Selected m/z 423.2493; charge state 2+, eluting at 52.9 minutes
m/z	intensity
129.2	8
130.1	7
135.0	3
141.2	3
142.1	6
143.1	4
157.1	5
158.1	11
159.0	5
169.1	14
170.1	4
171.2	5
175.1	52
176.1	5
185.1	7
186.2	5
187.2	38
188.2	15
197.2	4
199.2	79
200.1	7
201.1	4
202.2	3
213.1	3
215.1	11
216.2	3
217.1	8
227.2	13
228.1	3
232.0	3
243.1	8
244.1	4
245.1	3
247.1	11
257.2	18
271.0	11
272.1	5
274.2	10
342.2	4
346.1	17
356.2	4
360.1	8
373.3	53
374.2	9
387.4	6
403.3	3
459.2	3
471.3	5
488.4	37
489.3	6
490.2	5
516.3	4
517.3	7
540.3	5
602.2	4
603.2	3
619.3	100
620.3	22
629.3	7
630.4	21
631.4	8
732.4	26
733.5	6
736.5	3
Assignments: y1 175.1; y2 274.2; y3 373.3; y4 488.4; y5 619.3; y6 732.4; b2 227.2; y1-NH3 158.1; y2-NH3 257.2; y3-NH3 356.2; y4-NH3 471.3; a2 199.2; y3 iso1 374.2; y4 iso1 489.3; y5 iso1 620.3; y6 iso1 733.5
Likeliest peptide: LLMDVVR
Probability correct: 99%
Also possible: none
Mods: none
Formula: C37H68N10O10S
Error: -0.0 ppm
Matched intensity: 58%
Bonds covered: 6 of 6
Protein match: Glucose-6-phosphate 1-dehydrogenase (zwf, A0QP90)
Position in protein: 427-433
Species: Mycolicibacterium smegmatis

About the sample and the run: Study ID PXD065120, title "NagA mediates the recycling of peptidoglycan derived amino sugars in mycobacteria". Organism of origin: Mycolicibacterium smegmatis. Digestion protease: trypsin. Acquisition was done on Orbitrap Fusion. Expect fragment mass errors of up to 0.5 m/z.